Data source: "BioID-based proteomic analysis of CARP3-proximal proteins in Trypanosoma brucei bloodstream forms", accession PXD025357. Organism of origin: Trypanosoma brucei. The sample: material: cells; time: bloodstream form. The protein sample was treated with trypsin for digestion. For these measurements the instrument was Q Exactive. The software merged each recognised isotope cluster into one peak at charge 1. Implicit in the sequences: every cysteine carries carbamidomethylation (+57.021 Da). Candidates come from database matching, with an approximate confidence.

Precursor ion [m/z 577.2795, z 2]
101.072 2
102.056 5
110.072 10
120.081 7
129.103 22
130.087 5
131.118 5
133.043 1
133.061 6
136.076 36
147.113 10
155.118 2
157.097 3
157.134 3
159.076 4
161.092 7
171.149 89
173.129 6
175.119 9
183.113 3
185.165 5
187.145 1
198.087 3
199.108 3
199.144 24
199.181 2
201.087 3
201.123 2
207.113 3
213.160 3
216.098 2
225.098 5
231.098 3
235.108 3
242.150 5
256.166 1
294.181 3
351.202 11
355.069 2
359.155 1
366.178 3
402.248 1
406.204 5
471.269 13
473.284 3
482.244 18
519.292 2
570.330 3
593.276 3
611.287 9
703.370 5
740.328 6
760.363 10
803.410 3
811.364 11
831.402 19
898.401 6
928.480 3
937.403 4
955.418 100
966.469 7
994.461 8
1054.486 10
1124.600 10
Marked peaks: 102.056 is imm. E, 120.081 is imm. F, 129.103 is y1-H2O, 130.087 is y1-NH3, 147.113 is y1, 157.097 is internal VG, 159.076 is internal SA, 171.149 is a2, 198.087 is internal GSA-H2O, 199.144 is b2, 201.087 is internal AE, 216.098 is internal GSA, 256.166 is b3, 294.181 is y2, 351.202 is y3, 482.244 is y4, 593.276 is y5-H2O, 611.287 is y5, 740.328 is y6, 811.364 is y7, 898.401 is y8, 937.403 is y9-H2O, 955.418 is y9, 1054.486 is y10
Matches:
#1 VVGSAEEMGFK, probability 0.99
Mass error: -3.5 ppm
Explained intensity: 62%
Backbone bonds with an ion: 10 of 10
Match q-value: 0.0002
Neutral mass: 1152.544 Da
Order not shown by the fragments: none